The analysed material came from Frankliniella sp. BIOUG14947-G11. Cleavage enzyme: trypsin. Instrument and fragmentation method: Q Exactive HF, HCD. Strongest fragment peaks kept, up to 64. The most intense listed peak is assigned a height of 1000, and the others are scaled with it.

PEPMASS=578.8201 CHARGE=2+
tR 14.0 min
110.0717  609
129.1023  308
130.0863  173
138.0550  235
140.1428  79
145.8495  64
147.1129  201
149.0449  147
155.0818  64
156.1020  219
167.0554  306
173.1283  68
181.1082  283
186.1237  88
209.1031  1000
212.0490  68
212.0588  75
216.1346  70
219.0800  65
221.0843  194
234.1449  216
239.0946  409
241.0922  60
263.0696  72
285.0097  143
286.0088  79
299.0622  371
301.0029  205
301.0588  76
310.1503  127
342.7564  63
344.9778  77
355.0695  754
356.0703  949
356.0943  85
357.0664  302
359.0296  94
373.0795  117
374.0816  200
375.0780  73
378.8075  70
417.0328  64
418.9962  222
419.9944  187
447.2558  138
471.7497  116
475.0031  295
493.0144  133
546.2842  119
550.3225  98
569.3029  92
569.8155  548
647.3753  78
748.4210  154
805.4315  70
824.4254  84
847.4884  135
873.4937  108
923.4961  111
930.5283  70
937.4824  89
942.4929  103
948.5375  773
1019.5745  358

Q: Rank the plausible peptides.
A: HATVTK(+72.02)GGVSK
Reliability: 90%
Also possible: none close

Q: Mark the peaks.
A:
147.1129  y(1)
234.1449  y(2)
447.2558  y(5)
647.3753  y(6)
748.4210  y(7)
847.4884  y(8)
948.5375  y(9)
1019.5745  y(10)
209.1031  b(2)
310.1503  b(3)
824.4254  b(8)
923.4961  b(9)
129.1023  y(1)-18
130.0863  y(1)-17
216.1346  y(2)-18
930.5283  y(9)-18
181.1082  a(2)
569.8155  precursor-18^2+
110.0717  immonium H

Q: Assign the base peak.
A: The ion b(2) accounts for m/z 209.1031: the first 2 residues (HA), charge 1+.

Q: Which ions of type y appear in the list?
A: y1, y2, y5, y6, y7, y8, y9 and y10.

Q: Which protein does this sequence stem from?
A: Malate dehydrogenase, cytoplasmic (LOC113214741, A0A6J1TGN1, Frankliniella occidentalis), residues 272 to 282.